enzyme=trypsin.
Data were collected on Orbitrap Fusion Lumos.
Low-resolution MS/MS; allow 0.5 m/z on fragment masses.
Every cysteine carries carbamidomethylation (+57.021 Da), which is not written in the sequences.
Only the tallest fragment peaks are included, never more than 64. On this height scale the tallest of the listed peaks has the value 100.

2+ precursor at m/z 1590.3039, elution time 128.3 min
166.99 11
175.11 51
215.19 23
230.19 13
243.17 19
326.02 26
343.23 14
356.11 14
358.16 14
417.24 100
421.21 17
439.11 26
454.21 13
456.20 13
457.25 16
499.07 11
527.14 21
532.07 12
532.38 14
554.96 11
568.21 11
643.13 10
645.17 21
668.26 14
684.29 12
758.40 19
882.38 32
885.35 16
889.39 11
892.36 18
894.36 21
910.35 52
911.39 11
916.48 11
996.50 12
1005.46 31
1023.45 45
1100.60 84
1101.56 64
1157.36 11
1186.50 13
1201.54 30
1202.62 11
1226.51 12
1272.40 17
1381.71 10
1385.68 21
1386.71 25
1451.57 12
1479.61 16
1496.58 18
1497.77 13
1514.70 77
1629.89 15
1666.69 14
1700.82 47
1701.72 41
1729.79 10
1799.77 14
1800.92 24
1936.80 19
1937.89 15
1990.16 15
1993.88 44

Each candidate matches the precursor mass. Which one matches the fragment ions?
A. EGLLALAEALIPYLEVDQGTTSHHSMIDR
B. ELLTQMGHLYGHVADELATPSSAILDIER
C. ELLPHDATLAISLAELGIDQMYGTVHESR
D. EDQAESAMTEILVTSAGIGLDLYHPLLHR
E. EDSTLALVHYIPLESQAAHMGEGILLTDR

Candidate B.

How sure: 0.99
Marked peaks: 175.11 (y1); 215.19 (a2); 243.17 (b2); 356.11 (b3); 417.24 (y3); 439.11 (b4-18); 457.25 (b4); 532.38 (y4); 568.21 (b5-17); 645.17 (y5); 758.40 (y6); 882.38 (a8); 892.36 (b8-18); 910.35 (b8); 911.39 (b8 13C); 916.48 (y8); 1005.46 (b9-18); 1023.45 (b9); 1100.60 (y10); 1101.56 (y10 13C); 1186.50 (b10); 1201.54 (y11); 1202.62 (y11 13C); 1226.51 (b11-17); 1385.68 (y13); 1479.61 (b13); 1514.70 (y14); 1629.89 (y15); 1700.82 (y16); 1701.72 (y16 13C); 1799.77 (y17); 1936.80 (y18); 1937.89 (y18 13C); 1993.88 (y19)